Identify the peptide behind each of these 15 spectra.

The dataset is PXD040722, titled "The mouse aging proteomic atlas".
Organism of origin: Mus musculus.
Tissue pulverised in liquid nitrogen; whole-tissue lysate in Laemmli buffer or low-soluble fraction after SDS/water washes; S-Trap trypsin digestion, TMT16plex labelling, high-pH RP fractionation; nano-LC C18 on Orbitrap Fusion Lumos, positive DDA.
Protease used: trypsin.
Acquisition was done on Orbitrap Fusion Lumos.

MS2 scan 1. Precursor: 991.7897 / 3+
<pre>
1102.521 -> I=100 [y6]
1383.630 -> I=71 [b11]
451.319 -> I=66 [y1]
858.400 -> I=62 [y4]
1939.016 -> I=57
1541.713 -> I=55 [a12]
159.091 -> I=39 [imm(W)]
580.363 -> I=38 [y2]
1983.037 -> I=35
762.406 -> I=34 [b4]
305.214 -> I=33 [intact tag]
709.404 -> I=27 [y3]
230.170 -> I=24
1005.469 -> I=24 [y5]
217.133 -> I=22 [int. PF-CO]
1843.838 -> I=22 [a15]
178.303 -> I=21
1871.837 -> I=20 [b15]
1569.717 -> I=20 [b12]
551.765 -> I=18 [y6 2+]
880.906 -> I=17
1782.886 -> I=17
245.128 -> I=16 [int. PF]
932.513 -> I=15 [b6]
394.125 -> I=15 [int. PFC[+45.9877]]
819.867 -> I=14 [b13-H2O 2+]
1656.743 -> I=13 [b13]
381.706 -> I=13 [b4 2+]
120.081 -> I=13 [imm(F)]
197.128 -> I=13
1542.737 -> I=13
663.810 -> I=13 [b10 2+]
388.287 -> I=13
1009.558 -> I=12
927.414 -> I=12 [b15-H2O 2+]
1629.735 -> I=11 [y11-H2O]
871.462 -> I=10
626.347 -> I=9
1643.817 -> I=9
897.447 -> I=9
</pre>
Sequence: [+304.2071]-ERGDAVC[+45.9877]TGSGWSSQPFC[+45.9877]EEK[+304.2071]
Est. probability: 90%
Organism: Mus musculus
Precursor neutral mass: 2972.347 Da

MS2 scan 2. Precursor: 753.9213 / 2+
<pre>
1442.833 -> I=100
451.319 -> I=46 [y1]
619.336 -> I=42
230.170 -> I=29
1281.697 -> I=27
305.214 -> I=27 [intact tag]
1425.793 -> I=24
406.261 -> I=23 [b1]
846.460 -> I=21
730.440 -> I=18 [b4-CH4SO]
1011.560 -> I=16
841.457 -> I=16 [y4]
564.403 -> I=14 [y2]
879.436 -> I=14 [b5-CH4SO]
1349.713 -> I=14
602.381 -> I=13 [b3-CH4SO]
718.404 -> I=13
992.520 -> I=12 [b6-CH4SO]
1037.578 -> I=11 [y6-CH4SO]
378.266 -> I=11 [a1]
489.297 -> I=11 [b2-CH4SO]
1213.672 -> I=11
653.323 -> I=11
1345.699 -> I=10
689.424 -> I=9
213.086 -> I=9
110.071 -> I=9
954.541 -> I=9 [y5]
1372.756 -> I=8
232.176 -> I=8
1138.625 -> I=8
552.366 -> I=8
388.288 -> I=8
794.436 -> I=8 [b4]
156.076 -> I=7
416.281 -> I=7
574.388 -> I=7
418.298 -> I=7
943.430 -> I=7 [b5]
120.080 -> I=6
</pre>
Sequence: [+304.2071]-TM[+15.9949]LQC[+45.9877]LK[+304.2071]
Est. probability: 90%
Organism: Mus musculus
Precursor neutral mass: 1505.828 Da

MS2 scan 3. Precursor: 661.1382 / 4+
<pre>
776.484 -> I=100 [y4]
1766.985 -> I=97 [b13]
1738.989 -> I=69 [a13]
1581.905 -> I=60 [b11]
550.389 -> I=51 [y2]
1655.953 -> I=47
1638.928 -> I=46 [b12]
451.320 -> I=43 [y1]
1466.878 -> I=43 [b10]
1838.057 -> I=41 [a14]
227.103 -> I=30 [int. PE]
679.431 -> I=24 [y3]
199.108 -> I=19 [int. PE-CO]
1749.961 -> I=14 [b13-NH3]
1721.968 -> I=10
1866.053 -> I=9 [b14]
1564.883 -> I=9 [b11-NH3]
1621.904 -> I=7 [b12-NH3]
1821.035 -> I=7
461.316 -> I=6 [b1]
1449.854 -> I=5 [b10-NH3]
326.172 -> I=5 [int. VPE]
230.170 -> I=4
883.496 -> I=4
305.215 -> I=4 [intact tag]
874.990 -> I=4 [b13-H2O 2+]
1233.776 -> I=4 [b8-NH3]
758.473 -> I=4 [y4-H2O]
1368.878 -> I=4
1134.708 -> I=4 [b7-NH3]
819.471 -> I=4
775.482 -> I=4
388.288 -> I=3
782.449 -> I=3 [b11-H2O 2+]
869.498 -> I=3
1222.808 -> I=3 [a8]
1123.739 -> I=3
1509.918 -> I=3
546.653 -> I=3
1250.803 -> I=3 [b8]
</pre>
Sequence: [TMTpro]-RPLRPQVVTDDGQVPEVK[TMTpro]
Est. probability: 99%
Precursor error: +1.1 ppm
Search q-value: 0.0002
Organism: Mus musculus
Precursor neutral mass: 2640.524 Da
Order not shown by the fragments: P2-V8, T9-D10

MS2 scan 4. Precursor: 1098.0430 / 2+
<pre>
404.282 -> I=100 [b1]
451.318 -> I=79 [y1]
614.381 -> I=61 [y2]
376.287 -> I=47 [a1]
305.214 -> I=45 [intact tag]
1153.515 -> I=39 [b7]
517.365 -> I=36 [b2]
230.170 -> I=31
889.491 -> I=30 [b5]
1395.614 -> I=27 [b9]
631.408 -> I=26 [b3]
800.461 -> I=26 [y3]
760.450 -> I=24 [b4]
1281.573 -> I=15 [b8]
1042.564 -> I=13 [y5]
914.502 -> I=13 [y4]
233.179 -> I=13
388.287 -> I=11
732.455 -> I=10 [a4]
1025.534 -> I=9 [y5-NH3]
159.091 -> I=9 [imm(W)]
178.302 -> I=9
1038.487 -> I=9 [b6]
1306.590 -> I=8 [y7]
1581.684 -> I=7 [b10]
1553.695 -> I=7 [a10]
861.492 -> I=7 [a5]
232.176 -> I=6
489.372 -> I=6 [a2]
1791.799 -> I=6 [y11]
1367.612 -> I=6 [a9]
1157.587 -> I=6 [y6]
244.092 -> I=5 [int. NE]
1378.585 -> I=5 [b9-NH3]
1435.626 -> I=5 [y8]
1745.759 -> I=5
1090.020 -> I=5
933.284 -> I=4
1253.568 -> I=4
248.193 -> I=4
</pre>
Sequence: [+304.2071]-VLNEEC[+45.9877]DQNWYK[+304.2071]
Est. probability: 90%
Organism: Mus musculus
Precursor neutral mass: 2194.071 Da

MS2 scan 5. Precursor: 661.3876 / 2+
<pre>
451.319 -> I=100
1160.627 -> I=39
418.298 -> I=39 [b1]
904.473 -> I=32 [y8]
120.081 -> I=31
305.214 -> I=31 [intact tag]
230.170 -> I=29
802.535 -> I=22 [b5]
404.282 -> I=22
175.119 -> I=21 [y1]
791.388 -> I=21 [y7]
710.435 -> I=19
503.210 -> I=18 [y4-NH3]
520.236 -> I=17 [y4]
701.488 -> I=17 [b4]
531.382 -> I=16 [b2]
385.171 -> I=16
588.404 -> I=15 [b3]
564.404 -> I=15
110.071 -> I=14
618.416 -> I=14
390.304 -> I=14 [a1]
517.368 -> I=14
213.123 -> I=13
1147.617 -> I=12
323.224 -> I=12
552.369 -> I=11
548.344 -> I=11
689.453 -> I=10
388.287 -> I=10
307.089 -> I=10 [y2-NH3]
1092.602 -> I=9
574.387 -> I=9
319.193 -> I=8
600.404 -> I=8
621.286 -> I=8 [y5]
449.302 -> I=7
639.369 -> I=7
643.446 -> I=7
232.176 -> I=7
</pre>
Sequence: [+304.2071]-LLGITPVC[+45.9877]R
Est. probability: 90%
Organism: Mus musculus
Precursor neutral mass: 1320.761 Da

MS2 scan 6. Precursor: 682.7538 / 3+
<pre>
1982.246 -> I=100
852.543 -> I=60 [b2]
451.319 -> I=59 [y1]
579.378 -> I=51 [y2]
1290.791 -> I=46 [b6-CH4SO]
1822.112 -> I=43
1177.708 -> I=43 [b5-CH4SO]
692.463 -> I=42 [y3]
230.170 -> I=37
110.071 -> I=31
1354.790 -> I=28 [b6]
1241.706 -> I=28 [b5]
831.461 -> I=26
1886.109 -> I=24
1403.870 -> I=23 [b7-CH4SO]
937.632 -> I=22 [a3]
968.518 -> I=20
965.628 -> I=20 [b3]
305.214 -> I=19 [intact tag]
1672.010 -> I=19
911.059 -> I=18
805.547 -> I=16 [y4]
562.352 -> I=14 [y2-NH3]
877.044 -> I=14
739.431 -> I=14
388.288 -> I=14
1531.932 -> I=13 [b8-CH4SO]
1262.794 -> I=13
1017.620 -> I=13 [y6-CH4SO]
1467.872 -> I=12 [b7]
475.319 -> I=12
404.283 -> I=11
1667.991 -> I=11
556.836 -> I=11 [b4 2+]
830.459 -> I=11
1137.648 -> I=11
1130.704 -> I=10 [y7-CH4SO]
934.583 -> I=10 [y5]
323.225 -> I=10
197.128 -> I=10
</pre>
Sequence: [TMTpro]-K[TMTpro]DIM[Oxidation]ELLQK[TMTpro]
Est. probability: 99%
Precursor error: +0.9 ppm
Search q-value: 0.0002
Organism: Mus musculus
Precursor neutral mass: 2045.240 Da
Order not shown by the fragments: K1-D2

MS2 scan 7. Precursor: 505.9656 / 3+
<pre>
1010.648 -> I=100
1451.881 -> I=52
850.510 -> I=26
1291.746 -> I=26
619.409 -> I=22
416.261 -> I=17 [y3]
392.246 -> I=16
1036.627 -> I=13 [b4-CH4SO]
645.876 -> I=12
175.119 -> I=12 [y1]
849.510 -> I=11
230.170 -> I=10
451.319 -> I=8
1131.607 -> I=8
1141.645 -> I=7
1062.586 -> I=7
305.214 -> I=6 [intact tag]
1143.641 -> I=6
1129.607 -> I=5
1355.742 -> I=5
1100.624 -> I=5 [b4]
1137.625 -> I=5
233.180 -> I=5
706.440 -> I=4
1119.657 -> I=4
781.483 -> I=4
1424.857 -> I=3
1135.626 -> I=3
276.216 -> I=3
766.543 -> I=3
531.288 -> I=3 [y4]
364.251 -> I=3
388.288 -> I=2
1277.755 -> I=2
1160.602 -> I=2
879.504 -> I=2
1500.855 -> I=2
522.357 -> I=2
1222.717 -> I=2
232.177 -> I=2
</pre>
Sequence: [TMTpro]-M[Oxidation]K[TMTpro]TDIQR
Est. probability: 90%
Precursor error: +0.9 ppm
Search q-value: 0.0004
Organism: Mus musculus
Precursor neutral mass: 1514.875 Da
Order not shown by the fragments: M1-T3, I5-Q6

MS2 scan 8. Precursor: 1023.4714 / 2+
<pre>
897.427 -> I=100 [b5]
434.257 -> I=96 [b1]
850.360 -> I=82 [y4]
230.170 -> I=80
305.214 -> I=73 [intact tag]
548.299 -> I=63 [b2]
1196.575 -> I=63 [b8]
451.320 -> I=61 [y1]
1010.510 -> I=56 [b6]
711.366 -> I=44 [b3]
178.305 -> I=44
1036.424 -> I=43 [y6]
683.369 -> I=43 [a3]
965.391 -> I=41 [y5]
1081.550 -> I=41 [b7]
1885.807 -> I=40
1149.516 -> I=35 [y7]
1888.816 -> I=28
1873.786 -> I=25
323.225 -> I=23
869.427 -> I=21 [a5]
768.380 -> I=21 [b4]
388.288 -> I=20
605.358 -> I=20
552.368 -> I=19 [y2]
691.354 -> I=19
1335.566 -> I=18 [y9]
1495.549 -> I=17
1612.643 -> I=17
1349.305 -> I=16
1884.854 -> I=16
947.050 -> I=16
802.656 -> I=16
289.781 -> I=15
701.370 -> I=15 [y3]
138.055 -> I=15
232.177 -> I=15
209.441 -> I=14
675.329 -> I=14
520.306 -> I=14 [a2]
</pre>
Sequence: [+304.2071]-ENYGELADC[+45.9877]C[+45.9877]TK[+304.2071]
Est. probability: 90%
Organism: Mus musculus
Precursor neutral mass: 2044.928 Da

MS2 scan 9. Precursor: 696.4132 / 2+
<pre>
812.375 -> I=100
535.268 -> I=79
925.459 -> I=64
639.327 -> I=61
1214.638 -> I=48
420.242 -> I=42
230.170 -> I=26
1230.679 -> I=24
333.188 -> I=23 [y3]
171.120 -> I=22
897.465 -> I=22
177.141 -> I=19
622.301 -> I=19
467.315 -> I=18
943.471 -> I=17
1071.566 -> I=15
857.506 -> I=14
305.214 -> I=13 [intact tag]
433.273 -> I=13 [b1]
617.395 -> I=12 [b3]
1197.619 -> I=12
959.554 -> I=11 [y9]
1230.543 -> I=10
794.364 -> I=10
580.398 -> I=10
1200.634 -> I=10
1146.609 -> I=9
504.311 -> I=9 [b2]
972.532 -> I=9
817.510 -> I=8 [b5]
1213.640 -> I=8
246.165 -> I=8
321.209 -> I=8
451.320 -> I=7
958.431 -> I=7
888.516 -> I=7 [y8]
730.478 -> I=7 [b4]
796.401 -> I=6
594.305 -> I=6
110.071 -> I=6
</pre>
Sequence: [TMTpro]-QALLSLEGTR
Est. probability: 90%
Precursor error: +1.0 ppm
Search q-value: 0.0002
Organism: Mus musculus
Precursor neutral mass: 1390.812 Da
Order not shown by the fragments: L6-E7, G8-R10

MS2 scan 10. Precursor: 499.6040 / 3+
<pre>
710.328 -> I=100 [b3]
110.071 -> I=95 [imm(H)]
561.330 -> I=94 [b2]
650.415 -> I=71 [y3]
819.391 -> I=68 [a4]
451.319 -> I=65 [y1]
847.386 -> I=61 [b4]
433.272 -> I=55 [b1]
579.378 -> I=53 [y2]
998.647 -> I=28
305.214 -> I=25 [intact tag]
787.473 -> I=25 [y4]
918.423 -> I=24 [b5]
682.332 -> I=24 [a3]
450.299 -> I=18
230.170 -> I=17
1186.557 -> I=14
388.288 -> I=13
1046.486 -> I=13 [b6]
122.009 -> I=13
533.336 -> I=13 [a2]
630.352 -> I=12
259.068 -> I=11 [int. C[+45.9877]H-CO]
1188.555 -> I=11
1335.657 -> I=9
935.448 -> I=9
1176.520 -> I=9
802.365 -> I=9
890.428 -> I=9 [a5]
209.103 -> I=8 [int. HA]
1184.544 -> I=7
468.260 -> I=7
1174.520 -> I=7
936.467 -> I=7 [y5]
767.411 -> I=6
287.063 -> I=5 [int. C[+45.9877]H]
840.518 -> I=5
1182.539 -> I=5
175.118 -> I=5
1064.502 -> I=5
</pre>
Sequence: [+304.2071]-QQC[+45.9877]HAQK[+304.2071]
Est. probability: 90%
Organism: Mus musculus
Precursor neutral mass: 1495.790 Da

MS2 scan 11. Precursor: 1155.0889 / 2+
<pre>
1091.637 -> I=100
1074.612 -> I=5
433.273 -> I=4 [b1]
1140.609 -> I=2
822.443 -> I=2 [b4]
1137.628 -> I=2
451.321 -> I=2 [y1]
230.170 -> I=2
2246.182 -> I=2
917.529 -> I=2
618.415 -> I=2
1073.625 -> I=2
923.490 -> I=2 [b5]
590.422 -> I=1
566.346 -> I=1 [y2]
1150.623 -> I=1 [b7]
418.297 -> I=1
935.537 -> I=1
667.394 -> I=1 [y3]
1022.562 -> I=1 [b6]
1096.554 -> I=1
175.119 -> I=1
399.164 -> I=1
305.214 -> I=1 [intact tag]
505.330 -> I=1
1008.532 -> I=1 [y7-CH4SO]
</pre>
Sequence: [TMTpro]-QFNQTVQSSGNM[Oxidation]TDK[TMTpro]
Est. probability: 90%
Precursor error: +0.8 ppm
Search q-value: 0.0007
Precursor neutral mass: 2308.163 Da
Order not shown by the fragments: F2-Q4, S8-M12

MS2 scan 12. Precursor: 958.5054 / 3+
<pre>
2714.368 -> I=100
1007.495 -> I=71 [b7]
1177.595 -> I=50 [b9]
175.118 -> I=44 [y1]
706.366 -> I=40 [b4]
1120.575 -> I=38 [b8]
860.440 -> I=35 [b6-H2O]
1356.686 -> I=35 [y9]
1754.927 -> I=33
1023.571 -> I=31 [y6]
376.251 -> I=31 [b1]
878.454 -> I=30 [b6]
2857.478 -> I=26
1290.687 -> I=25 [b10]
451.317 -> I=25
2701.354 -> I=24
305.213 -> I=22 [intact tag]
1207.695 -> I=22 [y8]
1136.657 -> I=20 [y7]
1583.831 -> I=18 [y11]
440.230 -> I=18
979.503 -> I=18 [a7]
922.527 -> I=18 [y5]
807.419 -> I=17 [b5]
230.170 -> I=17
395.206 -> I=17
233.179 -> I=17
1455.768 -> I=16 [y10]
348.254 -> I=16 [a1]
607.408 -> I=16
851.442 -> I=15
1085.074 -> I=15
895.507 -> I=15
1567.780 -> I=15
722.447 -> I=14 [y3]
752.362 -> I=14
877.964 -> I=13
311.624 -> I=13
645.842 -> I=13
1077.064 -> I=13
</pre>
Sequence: [+304.2071]-ANTDTAELGIQVC[+45.9877]ALTAEK[+304.2071]DR
Est. probability: 90%
Organism: Mus musculus
Precursor neutral mass: 2872.494 Da

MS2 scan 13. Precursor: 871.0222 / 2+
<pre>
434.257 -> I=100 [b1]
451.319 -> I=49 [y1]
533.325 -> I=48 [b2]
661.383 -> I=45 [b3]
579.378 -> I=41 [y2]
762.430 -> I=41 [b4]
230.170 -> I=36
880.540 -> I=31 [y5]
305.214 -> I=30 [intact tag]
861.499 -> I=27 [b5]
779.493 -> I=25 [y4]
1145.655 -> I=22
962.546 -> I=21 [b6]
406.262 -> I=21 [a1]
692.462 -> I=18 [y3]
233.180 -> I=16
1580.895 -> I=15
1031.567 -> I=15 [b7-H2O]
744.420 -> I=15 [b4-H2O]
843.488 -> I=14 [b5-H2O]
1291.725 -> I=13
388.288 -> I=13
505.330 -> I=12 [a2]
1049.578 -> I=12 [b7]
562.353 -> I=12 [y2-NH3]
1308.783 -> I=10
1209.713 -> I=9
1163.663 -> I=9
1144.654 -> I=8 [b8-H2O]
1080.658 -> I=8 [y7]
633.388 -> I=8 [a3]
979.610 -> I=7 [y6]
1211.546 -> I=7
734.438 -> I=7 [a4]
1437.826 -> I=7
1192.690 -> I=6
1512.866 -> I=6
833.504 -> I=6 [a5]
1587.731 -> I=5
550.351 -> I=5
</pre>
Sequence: [TMTpro]-EVQTVTSIQK[TMTpro]
Est. probability: 99%
Precursor error: +1.1 ppm
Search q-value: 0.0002
Organism: Mus musculus
Precursor neutral mass: 1740.030 Da
Order not shown by the fragments: none

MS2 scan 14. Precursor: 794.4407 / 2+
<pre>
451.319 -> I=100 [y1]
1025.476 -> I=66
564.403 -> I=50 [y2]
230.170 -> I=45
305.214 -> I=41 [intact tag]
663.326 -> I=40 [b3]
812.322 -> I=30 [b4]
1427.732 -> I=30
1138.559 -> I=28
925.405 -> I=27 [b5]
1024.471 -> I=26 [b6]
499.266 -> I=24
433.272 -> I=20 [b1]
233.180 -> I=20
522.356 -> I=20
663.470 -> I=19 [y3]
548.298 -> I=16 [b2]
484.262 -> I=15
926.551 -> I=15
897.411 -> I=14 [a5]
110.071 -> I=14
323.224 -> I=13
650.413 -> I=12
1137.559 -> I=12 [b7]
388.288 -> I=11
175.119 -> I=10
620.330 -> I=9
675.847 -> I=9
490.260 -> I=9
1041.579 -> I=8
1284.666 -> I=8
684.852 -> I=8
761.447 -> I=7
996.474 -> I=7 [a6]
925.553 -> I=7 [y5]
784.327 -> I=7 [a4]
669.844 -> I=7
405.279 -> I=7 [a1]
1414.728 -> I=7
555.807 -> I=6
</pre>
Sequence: [+304.2071]-QDDC[+45.9877]LVLK[+304.2071]
Est. probability: 90%
Organism: Mus musculus
Precursor neutral mass: 1586.867 Da

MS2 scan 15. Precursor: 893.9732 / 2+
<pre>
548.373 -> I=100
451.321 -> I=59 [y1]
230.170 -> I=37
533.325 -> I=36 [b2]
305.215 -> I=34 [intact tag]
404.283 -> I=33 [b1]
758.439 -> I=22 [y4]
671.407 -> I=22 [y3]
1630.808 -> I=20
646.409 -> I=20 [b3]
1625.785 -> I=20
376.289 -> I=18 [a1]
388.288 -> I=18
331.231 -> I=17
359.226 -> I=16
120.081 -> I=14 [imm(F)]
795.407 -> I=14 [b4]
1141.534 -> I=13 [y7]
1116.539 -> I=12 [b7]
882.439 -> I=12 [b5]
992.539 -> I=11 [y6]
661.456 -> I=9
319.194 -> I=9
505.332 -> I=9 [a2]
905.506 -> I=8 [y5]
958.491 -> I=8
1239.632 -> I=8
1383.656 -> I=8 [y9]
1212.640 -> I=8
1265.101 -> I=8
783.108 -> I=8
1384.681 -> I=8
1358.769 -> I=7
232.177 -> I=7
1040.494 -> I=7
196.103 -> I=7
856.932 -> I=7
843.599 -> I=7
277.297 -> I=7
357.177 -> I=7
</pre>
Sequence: [+304.2071]-VELC[+45.9877]SFSGYK[+304.2071]
Est. probability: 90%
Organism: Mus musculus
Precursor neutral mass: 1785.932 Da